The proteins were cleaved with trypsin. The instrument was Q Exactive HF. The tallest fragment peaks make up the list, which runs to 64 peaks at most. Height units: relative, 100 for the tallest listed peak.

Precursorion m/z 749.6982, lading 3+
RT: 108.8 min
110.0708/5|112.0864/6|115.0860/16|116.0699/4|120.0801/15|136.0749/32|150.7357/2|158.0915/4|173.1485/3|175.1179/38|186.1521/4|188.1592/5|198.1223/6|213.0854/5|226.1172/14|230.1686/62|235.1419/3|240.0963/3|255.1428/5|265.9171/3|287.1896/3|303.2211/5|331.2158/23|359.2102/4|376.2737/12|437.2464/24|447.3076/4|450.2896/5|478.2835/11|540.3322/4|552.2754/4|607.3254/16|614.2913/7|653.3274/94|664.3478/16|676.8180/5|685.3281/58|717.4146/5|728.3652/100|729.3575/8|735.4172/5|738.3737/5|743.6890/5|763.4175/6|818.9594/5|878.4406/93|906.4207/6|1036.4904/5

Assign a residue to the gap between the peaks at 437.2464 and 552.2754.
For a gap of 115.0290, the match is aspartate (D), with residue mass 115.0269.

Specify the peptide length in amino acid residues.
Number of residues: 17.

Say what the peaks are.
y(1) +R 175.12, y(3) +VY 437.25, y(4) +D 552.28, y(11)++ 685.33, b(1) +(+229.16)-T 331.22, b(2) +F 478.28, b(3) +E 607.33, b(4) +G 664.35, b(5) +V 763.42, b(6) +D 878.44, y(1)-NH3 158.09, y(11)-CH4SO++ 653.33, y(11)-NH3++ 676.82, a(1) 303.22, a(2) 450.29, a(5) 735.42, precursor-CH4SO+++ 728.37, precursor-H2O+++ 743.69, int PQ-CO 198.12, int DP 213.09, int PQ 226.12, immonium R-NH3 112.09, immonium F 120.08, immonium Y 136.07, tag ion 230.17

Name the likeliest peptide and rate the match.
(+229.16)-TFEGVDPQTTSM(+15.99)RDVYR (very high, 99%)